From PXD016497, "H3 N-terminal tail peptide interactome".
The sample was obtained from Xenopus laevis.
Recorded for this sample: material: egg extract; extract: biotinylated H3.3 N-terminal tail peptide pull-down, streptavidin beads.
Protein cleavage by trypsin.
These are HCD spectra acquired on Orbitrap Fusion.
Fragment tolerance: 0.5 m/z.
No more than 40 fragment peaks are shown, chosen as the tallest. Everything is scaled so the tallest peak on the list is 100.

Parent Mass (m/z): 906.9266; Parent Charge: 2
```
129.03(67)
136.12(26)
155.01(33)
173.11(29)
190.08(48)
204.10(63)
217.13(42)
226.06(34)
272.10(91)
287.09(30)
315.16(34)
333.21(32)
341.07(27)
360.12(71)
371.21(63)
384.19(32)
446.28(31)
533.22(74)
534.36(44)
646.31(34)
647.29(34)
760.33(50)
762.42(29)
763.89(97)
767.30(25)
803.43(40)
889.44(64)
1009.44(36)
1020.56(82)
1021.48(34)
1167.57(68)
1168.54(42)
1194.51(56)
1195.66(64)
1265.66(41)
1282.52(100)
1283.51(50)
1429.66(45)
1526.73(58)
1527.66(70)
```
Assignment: ATNPFDFMENISLEGK
Confidence in the match: 0.99
Other candidates: none
PTMs: none; Chemical formula: C80H121N19O27S; Monoisotopic mass: 1811.8400 Da; Share of listed intensity explained: 56%; Bond coverage: 12 of 15; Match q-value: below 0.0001; Residues the ladder does not order: A1-T2, N10-I11, G15-K16
What each peak is: [(204.10, "y2"), (333.21, "y3"), (446.28, "y4"), (533.22, "y5"), (760.33, "y7"), (889.44, "y8"), (1020.56, "y9"), (1167.57, "y10"), (1282.52, "y11"), (1429.66, "y12"), (1526.73, "y13"), (763.89, "y13(2+)"), (173.11, "b2"), (287.09, "b3"), (384.19, "b4"), (129.03, "y1-18"), (155.01, "b2-18"), (646.31, "b6 or y6"), (1021.48, "y9 iso1"), (1168.54, "y10 iso1"), (1283.51, "y11 iso1")]